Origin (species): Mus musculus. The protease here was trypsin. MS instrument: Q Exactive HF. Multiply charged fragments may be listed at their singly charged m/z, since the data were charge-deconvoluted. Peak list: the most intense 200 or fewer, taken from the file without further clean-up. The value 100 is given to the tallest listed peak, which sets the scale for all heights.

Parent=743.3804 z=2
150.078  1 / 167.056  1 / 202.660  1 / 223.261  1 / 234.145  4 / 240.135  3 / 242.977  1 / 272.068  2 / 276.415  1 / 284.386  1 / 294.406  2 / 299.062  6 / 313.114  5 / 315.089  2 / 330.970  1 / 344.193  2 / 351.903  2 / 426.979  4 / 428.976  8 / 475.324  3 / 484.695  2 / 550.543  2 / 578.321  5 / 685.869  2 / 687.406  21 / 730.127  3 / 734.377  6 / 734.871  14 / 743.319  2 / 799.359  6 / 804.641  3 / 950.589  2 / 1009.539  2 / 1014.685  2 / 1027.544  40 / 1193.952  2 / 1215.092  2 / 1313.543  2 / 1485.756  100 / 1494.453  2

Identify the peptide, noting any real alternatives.
#1 DSQKPQDPDKLSK - 0.99

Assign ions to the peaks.
mz,ion
1485.756,prec
1027.544,y9
687.406,y6
734.871,prec-NH3^2
734.377,prec-H2O^2
799.359,b7
578.321,y10^2
313.114,b3-H2O
234.145,y2
475.324,y4
685.869,y12^2
1009.539,y9-H2O
344.193,internal SQK

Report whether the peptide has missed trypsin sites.
Yes, 1: after K10.

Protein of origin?
Cap-specific mRNA (nucleoside-2'-O-)-methyltransferase 1 (Cmtr1, Q9DBC3), residues 810 to 822.

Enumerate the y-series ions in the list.
y2, y4, y6, y9, y10 and y12.

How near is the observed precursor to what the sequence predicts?
Theoretical m/z = 743.3808, thus error = -0.6 ppm.